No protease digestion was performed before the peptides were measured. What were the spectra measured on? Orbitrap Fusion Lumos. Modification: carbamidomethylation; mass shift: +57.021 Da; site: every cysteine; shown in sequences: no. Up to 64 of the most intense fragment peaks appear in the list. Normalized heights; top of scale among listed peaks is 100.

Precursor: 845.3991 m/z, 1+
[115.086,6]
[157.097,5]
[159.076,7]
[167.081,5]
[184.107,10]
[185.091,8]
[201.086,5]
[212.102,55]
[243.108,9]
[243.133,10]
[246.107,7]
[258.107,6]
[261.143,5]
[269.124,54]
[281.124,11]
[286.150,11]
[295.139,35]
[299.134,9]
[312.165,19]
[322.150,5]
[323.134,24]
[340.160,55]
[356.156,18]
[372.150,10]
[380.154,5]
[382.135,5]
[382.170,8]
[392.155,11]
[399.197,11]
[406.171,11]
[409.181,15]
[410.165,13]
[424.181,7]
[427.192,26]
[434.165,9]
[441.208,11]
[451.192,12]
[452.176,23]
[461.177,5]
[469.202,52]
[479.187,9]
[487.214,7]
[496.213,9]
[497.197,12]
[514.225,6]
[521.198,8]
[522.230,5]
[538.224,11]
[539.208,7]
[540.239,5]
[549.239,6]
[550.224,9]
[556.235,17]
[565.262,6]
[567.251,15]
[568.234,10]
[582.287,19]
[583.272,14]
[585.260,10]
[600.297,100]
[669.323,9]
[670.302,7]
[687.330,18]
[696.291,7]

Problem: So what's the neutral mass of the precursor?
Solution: 844.392 Da, calculated as (m/z − 1.00728) × 1.

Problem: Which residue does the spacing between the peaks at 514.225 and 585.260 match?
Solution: The spacing of 71.035 matches alanine (A), whose residue mass is 71.037.

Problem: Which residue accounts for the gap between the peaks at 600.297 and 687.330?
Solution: Difference 87.033, in line with serine (S) (residue mass 87.032).

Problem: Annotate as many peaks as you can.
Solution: 600.297: y6, 340.160: internal PNGA, 269.124: internal PNG, 469.202: internal PNGAE, 582.287: y6-H2O, 356.156: internal SPNG, 687.330: y7, 567.251: b7-H2O, 583.272: y6-NH3, 497.197: b6-NH3, 281.124: internal SPN-H2O, 243.133: y2-H2O, 568.234: b7-NH3, 585.260: b7, 372.150: internal NGAE, 299.134: internal SPN, 496.213: b6-H2O, 669.323: y7-H2O, 243.108: internal NGA, 696.291: b8-H2O, 670.302: y7-NH3, 246.107: b3, 159.076: b2, 514.225: b6, 258.107: internal GAE, 261.143: y2

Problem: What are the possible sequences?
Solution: {"SASPNGAEL": "firm, 99%"}

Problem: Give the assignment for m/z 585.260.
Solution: m/z 585.260 = b7; the first 7 residues (SASPNGA), charge 1+.

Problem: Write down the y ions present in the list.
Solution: y2, y6 and y7.

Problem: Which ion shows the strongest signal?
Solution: The identity of the m/z 600.297 peak is y6: the last 6 residues (PNGAEL), charge 1+.